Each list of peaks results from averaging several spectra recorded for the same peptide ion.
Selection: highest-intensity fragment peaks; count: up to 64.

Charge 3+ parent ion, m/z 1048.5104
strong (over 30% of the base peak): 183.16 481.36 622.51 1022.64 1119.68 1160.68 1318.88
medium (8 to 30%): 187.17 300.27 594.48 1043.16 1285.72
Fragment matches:
* 183.16 = a2
* 1022.64 = b11
* 481.36 = a6
* 1160.68 = y10
* 622.51 = b7
* 594.48 = a7
Proposed sequence: PLGAAVLDGIDFDIENGQSAHYDDLAN(deam)ALK (doubtful, 35%); else PLGAAVLDGIDFDIEN(deam)GQSAHYDDLANALK (doubtful, 20%); else none of these (tentative, 45%)

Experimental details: Species of origin: Zea mays. The data were collected using HCD fragmentation. MS2 resolution: low (0.5 m/z tolerance).